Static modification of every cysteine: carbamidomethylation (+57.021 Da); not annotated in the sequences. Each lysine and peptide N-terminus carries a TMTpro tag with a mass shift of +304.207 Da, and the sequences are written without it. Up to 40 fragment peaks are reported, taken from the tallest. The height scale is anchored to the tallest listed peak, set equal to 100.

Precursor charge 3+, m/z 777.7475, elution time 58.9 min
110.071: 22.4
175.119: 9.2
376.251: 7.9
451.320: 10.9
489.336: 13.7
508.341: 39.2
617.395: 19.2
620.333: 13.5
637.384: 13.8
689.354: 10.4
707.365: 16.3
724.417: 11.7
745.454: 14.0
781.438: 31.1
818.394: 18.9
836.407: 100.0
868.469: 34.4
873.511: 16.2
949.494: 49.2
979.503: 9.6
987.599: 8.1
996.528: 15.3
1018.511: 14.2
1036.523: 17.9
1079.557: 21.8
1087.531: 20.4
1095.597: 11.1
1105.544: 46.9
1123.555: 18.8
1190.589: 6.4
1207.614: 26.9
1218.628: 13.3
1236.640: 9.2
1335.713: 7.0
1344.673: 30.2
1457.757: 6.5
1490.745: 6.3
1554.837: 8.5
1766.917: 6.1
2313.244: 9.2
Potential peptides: {"NSNSEISSIVQSGSEGK": "99%"}
Chemical formula: C84[13C]14H165N23[15N]4O37; Precursor error: -0.2 ppm; Matched intensity: 67%; Bond coverage: 14 of 16; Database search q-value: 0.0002; Order not shown by the fragments: N1-N3
Identified fragments:
110.071: 22.4 unassigned
175.119: 9.2 unassigned
376.251: 7.9 unassigned
451.320: 10.9 y1
489.336: 13.7 unassigned
508.341: 39.2 y2
617.395: 19.2 unassigned
620.333: 13.5 b3
637.384: 13.8 y3
689.354: 10.4 b4-H2O
707.365: 16.3 b4
724.417: 11.7 y4
745.454: 14.0 unassigned
781.438: 31.1 y5
818.394: 18.9 b5-H2O
836.407: 100.0 b5
868.469: 34.4 y6
873.511: 16.2 unassigned
949.494: 49.2 b6
979.503: 9.6 y7-NH3
987.599: 8.1 unassigned
996.528: 15.3 y7
1018.511: 14.2 b7-H2O
1036.523: 17.9 b7
1079.557: 21.8 unassigned
1087.531: 20.4 unassigned
1095.597: 11.1 y8
1105.544: 46.9 b8-H2O
1123.555: 18.8 b8
1190.589: 6.4 unassigned
1207.614: 26.9 unassigned
1218.628: 13.3 b9-H2O
1236.640: 9.2 b9
1335.713: 7.0 b10
1344.673: 30.2 unassigned
1457.757: 6.5 unassigned
1490.745: 6.3 unassigned
1554.837: 8.5 unassigned
1766.917: 6.1 unassigned
2313.244: 9.2 unassigned

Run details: The sample analysed here came from Rattus norvegicus. Sample conditions: material: hippocampus; time: aged (70 weeks old at start); tmt mix: ethanol gavage and water gavage rats; fraction: 21. The sample was digested using trypsin. Mass spectrometer used: Q Exactive HF.